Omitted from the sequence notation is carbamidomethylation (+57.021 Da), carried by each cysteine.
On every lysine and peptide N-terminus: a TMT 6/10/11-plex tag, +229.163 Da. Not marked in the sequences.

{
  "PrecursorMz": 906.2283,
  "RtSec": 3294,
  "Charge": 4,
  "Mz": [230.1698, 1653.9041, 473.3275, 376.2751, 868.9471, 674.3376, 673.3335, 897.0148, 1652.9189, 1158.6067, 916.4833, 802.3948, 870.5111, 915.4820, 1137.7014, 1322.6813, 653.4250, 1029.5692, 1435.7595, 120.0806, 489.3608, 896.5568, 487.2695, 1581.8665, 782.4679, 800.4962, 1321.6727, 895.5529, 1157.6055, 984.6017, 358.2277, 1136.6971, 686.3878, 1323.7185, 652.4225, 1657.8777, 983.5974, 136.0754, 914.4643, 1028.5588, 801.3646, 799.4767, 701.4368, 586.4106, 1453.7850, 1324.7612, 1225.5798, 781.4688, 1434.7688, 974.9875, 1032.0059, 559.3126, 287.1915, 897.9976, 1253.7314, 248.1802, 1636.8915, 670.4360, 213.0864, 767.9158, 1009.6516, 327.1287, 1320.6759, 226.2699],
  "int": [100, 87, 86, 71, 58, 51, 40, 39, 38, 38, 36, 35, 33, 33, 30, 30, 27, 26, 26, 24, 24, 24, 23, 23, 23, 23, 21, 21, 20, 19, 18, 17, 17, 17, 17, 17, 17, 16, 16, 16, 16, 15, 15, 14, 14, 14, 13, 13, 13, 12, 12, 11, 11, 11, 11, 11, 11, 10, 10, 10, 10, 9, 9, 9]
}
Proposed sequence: QGKPQSATDYSDPDNVDDGLFIVDIPK
Match confidence: 0.90
Modified residues: only the fixed ones; Chemical formula: C152[13C]12H256N35[15N]3O53; Calculated mass: 3620.8819 Da; Mass error: +0.6 ppm; Intensity explained: 32%; Backbone bonds with an ion: 10 of 26; Protein match: Transport and Golgi organization protein 1 homolog (MIA3, Q5JRA6); Location: 425-451; Neutral mass: 3620.884 Da; Stretches of unproven order: G2-D9, S11-D12, P13-D14, V16-V23
Labelled peaks: {"imm F": 120.0806, "imm Y": 136.0754, "cleaved tag": 230.1698, "int(PDN)": 327.1287, "b_1": 358.2277, "y_1": 376.2751, "y_2": 473.3275, "y_3": 586.4106, "b_9(2+)": 686.3878, "y_4": 701.4368, "b_10(2+)": 767.9158, "b_12(2+)": 868.9471, "y_6-NH3": 896.5568, "b_14(2+)": 974.9875, "b_15(2+)": 1032.0059, "y_20-NH3(2+)": 1225.5798}

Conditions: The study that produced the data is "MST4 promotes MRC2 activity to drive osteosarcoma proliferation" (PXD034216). Sampled organism(s): Homo sapiens. The sample: strain: SaOS-2; material: osteosarcoma cells; tmt mix: MST4 overexpression and empty vector control, three replicates each. Digestion enzyme: trypsin. Fragmentation by HCD; spectra measured on Orbitrap Fusion.